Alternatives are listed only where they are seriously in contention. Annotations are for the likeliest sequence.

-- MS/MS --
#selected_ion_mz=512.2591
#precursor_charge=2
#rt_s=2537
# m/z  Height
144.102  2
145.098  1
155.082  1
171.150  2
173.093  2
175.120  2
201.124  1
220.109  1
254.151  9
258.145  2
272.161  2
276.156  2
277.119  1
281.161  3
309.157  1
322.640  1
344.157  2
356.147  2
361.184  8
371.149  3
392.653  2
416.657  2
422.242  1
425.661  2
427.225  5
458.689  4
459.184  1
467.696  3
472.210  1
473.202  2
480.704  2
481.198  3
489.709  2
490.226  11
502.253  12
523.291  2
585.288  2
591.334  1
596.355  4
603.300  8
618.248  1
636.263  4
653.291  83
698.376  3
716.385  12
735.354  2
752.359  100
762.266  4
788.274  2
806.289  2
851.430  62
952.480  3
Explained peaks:
a2 145.098
b2-H2O 155.082
b2 173.093
y1 175.120
int(TV) 201.124
b3-H2O 254.151
b3 272.161
y3-NH3 344.157
y3 361.184
y4-NH3 473.202
y4 490.226
y5-NH3 636.263
y5 653.291
y6 752.359
y7 851.430
y8 952.480
First choice: ATVVYQ[Deamidated]GER
Reliability: very high, 99%
Alternative assignments: -
Modifications: deamidation on Q6; Chemical formula: C44H70N12O16; Calculated mass: 1022.5033 Da; Share of listed intensity explained: 74%; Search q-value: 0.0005; Protein match: Beta-2-glycoprotein 1 (APOH, P02749); Residues: 271-279; Organism: Homo sapiens; Measured neutral mass: 1022.504 Da; Residues the ladder does not order: G7-E8

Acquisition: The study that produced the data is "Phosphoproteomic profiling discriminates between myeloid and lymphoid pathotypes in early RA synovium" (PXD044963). Species: Homo sapiens. Conditions of this sample: material: synovial tissue biopsy; clinical group: rheumatoid arthritis, myeloid pathotype; treatment: none (treatment-naive); extract: total proteome. Protein digestion was performed with trypsin. Note that the instrument was Q Exactive.